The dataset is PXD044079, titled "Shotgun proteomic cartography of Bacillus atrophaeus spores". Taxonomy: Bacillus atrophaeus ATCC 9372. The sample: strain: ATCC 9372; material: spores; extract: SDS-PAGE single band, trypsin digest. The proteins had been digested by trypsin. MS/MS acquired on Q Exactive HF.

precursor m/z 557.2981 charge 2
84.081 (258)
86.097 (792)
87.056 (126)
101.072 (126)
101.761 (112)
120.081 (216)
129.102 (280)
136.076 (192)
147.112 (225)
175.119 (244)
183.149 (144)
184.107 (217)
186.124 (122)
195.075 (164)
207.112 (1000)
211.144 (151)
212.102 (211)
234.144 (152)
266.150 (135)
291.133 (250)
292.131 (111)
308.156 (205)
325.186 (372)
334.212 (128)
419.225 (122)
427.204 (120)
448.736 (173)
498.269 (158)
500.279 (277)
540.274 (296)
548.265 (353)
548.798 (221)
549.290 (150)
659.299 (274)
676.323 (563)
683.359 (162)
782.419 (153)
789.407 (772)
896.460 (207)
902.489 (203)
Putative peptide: NPLLQENASK
Reliability: 99%
Alternative assignments: none close
Modified residues: none; Theoretical neutral mass: 1112.5826 Da; Explained intensity: 59%; Cleavages seen: 8 of 9; Protein match: Alanine racemase (BATR1942_21060, A0ABN3ZN09); Protein's organism: Bacillus atrophaeus; Residues the ladder does not order: N7-A8
Fragment annotation: 86.097 -> imm(L/I); 789.407 -> y7; 676.323 -> y6; 325.186 -> b3; 548.265 -> y5; 129.102 -> y1-H2O; 500.279 -> y9^2; 659.299 -> y6-NH3; 84.081 -> imm(K-NH3); 147.112 -> y1; 184.107 -> a2; 212.102 -> b2; 308.156 -> b3-NH3; 902.489 -> y8; 195.075 -> b2-NH3; 234.144 -> y2; 211.144 -> int(PL); 183.149 -> int(PL-CO); 101.072 -> imm(Q); 87.056 -> a1; 419.225 -> y4